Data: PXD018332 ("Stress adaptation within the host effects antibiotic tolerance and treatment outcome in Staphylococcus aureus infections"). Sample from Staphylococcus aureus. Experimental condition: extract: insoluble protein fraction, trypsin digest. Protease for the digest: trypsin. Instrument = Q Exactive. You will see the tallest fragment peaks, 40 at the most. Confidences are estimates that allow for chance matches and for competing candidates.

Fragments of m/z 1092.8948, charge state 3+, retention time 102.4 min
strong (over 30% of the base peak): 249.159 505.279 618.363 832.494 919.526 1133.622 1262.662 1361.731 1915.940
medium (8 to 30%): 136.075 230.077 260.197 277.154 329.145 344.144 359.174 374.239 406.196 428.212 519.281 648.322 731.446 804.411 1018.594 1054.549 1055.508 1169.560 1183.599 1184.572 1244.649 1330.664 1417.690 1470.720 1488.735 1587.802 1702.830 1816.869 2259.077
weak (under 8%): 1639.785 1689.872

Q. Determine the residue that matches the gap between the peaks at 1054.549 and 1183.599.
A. A residue mass of 129.043, that of glutamate (E), matches the observed gap of 129.050.

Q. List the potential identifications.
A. YIEIEGVLHEFSAVDNVVEDVSTIIMNIK
Conf.: 99%

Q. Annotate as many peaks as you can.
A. 1361.73 y12, 1262.66 y11, 919.53 y8, 1133.62 y10, 618.36 y5, 1915.94 b17, 505.28 y4, 249.16 a2, 832.49 y7, 1488.74 b13, 406.20 b3, 1587.80 b14, 1018.59 y9, 1702.83 b15, 374.24 y3, 1330.66 b11, 1816.87 b16, 277.15 b2, 329.15 int. VDN, 731.45 y6, 1470.72 b13-H2O, 1183.60 b10, 1244.65 y11-H2O, 136.08 imm. Y, 344.14 int. VED, 1417.69 b12, 230.08 int. DN, 428.21 int. VDNV, 804.41 b7, 359.17 int. IMN, 519.28 b4, 1054.55 b9, 648.32 b5, 2259.08 b20, 260.20 y2, 1689.87 y15

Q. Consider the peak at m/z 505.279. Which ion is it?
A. At m/z 505.279: y4, corresponding to the last 4 residues (MNIK), charge 1+.

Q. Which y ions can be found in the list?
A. y2, y3, y4, y5, y6, y7, y8, y9, y10, y11, y12 and y15.

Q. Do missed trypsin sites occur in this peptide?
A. The peptide contains none.

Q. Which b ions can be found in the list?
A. b2, b3, b4, b5, b7, b9, b10, b11, b12, b13, b14, b15, b16, b17 and b20.